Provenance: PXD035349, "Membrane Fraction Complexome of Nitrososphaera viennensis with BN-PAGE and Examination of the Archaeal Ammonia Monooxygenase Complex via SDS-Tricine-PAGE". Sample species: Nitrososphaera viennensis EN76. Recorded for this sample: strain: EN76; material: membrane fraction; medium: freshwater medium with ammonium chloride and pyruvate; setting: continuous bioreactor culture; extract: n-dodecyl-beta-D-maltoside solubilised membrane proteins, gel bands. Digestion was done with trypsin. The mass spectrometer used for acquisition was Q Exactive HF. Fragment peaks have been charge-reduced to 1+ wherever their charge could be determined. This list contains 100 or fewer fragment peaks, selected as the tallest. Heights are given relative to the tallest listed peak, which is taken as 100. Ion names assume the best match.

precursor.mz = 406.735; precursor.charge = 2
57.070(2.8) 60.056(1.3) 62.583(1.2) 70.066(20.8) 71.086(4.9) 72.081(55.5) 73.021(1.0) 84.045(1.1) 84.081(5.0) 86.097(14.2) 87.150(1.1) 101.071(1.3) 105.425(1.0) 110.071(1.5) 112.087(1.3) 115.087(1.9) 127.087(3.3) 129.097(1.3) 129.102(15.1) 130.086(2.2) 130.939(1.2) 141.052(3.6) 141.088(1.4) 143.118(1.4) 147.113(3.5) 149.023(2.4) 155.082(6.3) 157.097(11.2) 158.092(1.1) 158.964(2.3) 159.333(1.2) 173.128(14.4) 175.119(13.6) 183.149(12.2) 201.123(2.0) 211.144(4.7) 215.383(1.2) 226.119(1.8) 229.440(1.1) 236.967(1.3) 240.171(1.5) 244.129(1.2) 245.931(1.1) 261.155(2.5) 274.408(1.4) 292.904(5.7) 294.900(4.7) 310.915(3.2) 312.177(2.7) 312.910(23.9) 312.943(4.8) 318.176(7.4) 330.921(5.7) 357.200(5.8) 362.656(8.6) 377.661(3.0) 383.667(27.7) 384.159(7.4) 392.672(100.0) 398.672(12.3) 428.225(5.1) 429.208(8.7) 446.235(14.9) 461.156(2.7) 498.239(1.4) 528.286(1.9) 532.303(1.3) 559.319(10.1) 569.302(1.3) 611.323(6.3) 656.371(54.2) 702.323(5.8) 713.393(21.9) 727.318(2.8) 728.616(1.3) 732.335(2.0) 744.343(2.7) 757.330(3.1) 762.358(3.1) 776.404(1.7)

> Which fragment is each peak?
147.113 = y1, 261.155 = y2, 318.176 = y3, 446.235 = y4, 559.319 = y5, 656.371 = y6, 713.393 = y7, 357.200 = y7^2, 157.097 = b2, 130.086 = y1-17, 244.129 = y2-17, 428.225 = y4-18, 429.208 = y4-17, 129.102 = a2, 127.087 = internal GP-28, 155.082 = internal GP, 183.149 = internal PI-28, 211.144 = internal PI, 70.066 = imm P, 72.081 = imm V, 84.045 = imm Q-17, 84.081 = imm K-17, 86.097 = imm L/I, 101.071 = imm Q

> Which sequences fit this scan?
VGPIQGNK 0.99

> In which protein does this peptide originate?
Uncharacterized protein (NVIE_026590, A0A060HNA2), residues 77 to 84.